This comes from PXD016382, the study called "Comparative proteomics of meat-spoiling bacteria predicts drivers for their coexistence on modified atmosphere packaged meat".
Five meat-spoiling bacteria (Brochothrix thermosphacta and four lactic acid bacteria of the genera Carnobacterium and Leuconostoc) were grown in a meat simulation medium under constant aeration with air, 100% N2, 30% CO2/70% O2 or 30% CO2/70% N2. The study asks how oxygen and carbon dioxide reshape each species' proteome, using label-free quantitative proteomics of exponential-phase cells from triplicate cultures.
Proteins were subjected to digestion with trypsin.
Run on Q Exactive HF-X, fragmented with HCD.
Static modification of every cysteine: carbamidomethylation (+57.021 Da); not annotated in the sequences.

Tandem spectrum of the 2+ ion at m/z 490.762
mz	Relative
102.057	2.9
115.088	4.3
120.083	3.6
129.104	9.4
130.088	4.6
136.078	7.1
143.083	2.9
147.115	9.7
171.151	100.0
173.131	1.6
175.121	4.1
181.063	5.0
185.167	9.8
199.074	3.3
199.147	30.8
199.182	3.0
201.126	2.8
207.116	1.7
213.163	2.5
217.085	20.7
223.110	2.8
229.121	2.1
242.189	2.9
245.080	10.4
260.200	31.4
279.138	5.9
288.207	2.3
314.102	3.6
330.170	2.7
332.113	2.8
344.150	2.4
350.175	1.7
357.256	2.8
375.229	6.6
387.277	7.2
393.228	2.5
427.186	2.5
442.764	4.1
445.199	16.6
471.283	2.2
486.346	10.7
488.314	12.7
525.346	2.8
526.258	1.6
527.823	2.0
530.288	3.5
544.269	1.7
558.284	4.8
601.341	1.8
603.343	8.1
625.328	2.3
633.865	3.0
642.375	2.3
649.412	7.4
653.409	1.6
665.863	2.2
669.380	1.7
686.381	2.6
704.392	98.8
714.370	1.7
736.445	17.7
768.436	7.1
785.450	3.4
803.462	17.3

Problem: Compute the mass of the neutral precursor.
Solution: In daltons, 979.509, from (m/z − 1.00728) × 2.

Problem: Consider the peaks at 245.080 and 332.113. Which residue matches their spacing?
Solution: For a gap of 87.033, the match is serine (S), with residue mass 87.032.

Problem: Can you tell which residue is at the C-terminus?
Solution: Arginine, written R.

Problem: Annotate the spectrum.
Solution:
| m/z | ion |
|---|---|
| 102.057 | immonium E |
| 136.078 | immonium Y |
| 175.121 | y1 |
| 217.085 | a2 |
| 245.080 | b2 |
| 288.207 | y2 |
| 314.102 | b3-H2O |
| 332.113 | b3 |
| 387.277 | y3 |
| 486.346 | y4 |
| 649.412 | y5 |
| 736.445 | y6 |

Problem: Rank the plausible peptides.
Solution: {"DESYVVIR": "99%"}

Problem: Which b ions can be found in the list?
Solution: b2 and b3.

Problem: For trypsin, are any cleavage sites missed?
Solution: The peptide contains none.

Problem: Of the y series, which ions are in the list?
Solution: y1, y2, y3, y4, y5 and y6.

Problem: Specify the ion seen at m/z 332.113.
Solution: m/z 332.113 is b3: the first 3 residues (DES), charge 1+.